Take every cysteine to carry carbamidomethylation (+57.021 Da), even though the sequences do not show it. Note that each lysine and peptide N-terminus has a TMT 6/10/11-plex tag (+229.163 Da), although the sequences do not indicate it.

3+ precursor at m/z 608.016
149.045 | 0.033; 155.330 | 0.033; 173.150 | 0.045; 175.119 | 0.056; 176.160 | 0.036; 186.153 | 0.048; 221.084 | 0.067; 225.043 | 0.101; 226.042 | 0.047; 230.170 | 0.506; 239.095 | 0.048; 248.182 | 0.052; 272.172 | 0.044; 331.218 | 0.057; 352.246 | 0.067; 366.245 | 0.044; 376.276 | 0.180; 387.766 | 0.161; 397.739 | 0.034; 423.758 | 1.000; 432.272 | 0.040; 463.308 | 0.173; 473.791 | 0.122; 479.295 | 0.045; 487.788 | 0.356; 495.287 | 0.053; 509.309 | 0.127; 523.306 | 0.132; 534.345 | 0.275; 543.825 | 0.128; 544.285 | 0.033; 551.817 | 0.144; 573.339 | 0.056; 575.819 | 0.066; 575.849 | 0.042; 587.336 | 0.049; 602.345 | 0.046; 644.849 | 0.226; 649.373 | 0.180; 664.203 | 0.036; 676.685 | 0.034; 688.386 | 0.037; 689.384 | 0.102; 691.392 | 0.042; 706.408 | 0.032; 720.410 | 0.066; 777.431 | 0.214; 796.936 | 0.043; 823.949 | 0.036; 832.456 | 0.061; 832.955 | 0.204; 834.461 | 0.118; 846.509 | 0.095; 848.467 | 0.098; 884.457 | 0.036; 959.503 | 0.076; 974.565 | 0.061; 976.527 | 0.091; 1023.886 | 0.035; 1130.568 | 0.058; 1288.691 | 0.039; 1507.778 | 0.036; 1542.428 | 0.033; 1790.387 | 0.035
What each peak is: y1 (376.28), y2 (463.31), y3 (534.35), y4 (649.37), y5 (720.41), y6 (777.43), y7 (848.47), y8 (976.53), b3++ (366.25), b4 (846.51), b4++ (423.76), b5 (974.57), b5++ (487.79), b6++ (523.31), b7++ (551.82), b8++ (587.34), b9 (1288.69), b9++ (644.85), y8-NH3 (959.50), precursor-NH3+++ (602.35), intact tag (230.17)
Putative peptide: KGSDQAGADASK (near certain)
Mods: only the fixed ones
Calculated mass: 1821.0201 Da
Cleavages seen: 9 of 11
From protein: Band 4.1-like protein 2 (Epb41l2, O70318)
Location: 13-24

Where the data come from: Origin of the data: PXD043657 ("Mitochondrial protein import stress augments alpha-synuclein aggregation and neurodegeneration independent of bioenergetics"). Species sampled: Mus musculus. Conditions of this sample: material: spinal cord, Triton X-100 insoluble fraction; extract: 0.5% Triton X-100 insoluble fraction. Protease used: trypsin. Instrument used: Orbitrap Fusion Lumos.